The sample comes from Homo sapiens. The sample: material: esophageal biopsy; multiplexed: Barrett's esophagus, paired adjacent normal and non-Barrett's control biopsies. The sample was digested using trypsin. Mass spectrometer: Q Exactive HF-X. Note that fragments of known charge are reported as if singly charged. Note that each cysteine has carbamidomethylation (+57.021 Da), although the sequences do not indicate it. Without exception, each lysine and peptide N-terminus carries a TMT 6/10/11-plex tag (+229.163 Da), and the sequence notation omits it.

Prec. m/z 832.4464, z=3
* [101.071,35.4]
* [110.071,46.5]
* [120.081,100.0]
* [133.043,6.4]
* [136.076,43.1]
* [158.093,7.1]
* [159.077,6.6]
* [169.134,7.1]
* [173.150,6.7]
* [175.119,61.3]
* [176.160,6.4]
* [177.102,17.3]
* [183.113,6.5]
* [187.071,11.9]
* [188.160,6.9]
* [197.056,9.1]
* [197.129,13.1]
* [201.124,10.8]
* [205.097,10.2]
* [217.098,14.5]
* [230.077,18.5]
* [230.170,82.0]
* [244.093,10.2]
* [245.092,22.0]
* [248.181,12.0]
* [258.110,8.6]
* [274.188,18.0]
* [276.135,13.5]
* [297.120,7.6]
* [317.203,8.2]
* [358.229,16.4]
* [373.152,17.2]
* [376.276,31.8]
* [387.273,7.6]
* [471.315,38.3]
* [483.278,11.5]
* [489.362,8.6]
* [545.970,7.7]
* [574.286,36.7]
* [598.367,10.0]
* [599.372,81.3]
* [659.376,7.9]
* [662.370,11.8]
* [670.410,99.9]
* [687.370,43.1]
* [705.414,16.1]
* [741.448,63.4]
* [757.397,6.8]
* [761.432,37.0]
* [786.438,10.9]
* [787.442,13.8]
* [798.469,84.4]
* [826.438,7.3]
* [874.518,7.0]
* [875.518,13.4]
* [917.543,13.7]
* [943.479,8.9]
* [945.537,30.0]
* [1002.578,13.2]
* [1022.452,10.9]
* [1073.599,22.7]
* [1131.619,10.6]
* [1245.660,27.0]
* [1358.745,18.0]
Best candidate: GALQAAGFQLNEQLYQM(ox)IVR (very high, 99%)
Modifications: oxidation on M17
Elemental formula: C108[13C]4H180N29[15N]O32S
Monoisotopic mass: 2494.3205 Da
Precursor mass error: -1.3 ppm
Cleavages seen: 12 of 19
From protein: Calpain small subunit 2 (CAPNS2, Q96L46)
Location: 176-195
Neutral mass: 2494.317 Da
Residues whose order the peaks leave open: G1-A2, L10-Y15, Q16-M17
Interpreted peaks:
101.071 → immonium Q
120.081 → immonium F
136.076 → immonium Y
158.093 → y1-NH3
175.119 → y1
177.102 → int(GF-CO)
205.097 → int(GF)
230.170 → cleaved tag
244.093 → int(NE)
258.110 → int(EQ)
274.188 → y2
276.135 → int(FQ)
358.229 → b2
387.273 → y3
471.315 → b3
598.367 → y5-CH4SO
599.372 → b4
662.370 → y5
670.410 → b5
741.448 → b6
761.432 → y6-CH4SO
798.469 → b7
826.438 → precursor-H2O(3+)
874.518 → y7-CH4SO
917.543 → a8
945.537 → b8
1002.578 → y8-CH4SO
1073.599 → b9
1131.619 → y9-CH4SO
1245.660 → y10-CH4SO
1358.745 → y11-CH4SO